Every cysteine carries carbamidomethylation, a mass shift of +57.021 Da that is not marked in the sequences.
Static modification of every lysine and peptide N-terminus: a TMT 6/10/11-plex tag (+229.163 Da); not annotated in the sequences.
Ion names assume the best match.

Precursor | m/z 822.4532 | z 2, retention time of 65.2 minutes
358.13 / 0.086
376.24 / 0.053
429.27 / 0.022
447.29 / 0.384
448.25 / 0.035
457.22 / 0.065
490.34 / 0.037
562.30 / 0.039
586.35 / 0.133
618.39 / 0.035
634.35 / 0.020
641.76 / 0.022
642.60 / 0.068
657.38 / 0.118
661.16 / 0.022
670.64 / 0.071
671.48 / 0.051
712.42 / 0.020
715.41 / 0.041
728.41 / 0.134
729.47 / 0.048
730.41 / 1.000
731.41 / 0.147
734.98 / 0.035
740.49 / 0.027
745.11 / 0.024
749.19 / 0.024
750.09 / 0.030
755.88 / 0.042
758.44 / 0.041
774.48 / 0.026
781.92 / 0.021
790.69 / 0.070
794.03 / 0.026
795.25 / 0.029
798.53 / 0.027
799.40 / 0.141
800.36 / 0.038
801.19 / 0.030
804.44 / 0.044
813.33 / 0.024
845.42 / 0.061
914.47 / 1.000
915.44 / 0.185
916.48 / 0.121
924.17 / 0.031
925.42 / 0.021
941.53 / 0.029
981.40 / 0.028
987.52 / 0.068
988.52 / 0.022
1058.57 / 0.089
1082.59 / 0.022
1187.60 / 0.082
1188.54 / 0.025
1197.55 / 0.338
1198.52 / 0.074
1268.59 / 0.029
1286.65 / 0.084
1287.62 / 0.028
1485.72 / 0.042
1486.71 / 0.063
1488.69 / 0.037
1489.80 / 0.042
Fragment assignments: 914.47 -> b7, 730.41 -> y5, 447.29 -> y2, 1197.55 -> b10, 915.44 -> b7 isotope, 731.41 -> y5 isotope, 799.40 -> b6, 728.41 -> b5, 586.35 -> b3, 916.48 -> y7, 657.38 -> b4, 1058.57 -> y9, 358.13 -> b1, 1286.65 -> y11, 1187.60 -> y10, 1198.52 -> b10 isotope, 987.52 -> y8, 457.22 -> b2, 845.42 -> y6, 376.24 -> y1, 729.47 -> b5 isotope, 562.30 -> y3, 800.36 -> b6 isotope, 448.25 -> y2 isotope, 1268.59 -> b11, 1287.62 -> y11 isotope, 1188.54 -> y10 isotope, 988.52 -> y8 isotope, 1082.59 -> b9, 712.42 -> y5-H2O
Ranked matches:
#1 QVEAAADPADAK: 99%
Modified residues: only the fixed ones
Molecular formula: C65[13C]8H120N16[15N]2O24
Calculated mass: 1642.8932 Da
Precursor error: -0.8 ppm
Intensity explained: 79%
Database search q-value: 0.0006
Species: Mus musculus
Residues whose order the peaks leave open: P8-A9

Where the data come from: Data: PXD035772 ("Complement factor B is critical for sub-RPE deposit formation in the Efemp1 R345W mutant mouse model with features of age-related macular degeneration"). Taxonomy: Mus musculus. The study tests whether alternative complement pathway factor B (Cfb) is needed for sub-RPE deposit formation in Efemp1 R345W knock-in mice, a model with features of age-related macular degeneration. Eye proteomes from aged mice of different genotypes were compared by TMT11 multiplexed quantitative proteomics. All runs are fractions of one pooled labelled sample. Cleavage enzyme: trypsin. These are CID spectra acquired on Orbitrap Fusion Lumos. Fragment tolerance: 0.5 m/z.